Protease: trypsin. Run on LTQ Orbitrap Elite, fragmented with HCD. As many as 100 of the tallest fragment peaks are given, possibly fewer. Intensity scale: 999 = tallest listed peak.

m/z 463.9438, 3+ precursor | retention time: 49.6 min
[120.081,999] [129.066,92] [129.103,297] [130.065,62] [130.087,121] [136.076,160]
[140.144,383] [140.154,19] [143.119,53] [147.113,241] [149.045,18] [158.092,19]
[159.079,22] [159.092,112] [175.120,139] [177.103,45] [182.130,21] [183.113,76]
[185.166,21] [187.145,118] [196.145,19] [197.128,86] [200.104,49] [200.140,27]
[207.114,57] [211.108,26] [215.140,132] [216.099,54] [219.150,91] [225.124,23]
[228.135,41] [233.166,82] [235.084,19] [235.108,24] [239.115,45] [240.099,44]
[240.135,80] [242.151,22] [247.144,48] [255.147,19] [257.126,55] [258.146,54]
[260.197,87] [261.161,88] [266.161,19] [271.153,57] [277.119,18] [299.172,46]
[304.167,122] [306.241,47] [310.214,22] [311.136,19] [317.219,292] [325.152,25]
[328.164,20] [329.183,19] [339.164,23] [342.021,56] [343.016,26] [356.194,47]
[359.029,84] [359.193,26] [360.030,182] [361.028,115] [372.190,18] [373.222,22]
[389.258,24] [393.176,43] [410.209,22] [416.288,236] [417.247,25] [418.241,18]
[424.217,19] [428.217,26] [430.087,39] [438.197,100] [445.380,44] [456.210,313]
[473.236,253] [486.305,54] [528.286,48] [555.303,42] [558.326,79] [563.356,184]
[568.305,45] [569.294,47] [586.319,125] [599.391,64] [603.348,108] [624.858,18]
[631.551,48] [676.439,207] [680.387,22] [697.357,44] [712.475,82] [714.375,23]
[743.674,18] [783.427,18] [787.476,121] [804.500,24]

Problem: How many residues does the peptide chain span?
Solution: 12 residues in total.

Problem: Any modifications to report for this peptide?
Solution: None.

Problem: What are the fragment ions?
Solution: 147.113 -> y1 +K, 260.197 -> y2 +L, 317.219 -> y3 +G, 416.288 -> y4 +V, 563.356 -> y5 +F, 676.439 -> y6 +L, 804.500 -> y7 +Q, 258.146 -> b2 +KE, 359.193 -> b3 +T, 473.236 -> b4 +N, 586.319 -> b5 +I, 714.375 -> b6 +Q, 129.103 -> y1-H2O, 130.087 -> y1-NH3, 787.476 -> y7-NH3, 558.326 -> y10-NH3++, 240.135 -> b2-H2O, 456.210 -> b4-NH3, 568.305 -> b5-H2O, 569.294 -> b5-NH3, 697.357 -> b6-NH3, 200.140 -> internal NI-CO, 216.099 -> internal TN, 219.150 -> internal FV-CO, 228.135 -> internal NI, 233.166 -> internal LF-CO, 242.151 -> internal IQ, 247.144 -> internal FV, 261.161 -> internal LF, 304.167 -> internal FVG, 329.183 -> internal TNI, 356.194 -> internal NIQ, 417.247 -> internal LFVG, 120.081 -> Imm-F

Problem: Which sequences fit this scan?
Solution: KETNIQLFVGLK 0.99

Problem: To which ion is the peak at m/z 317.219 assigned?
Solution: m/z 317.219 = y3; the last 3 residues (GLK), charge 1+.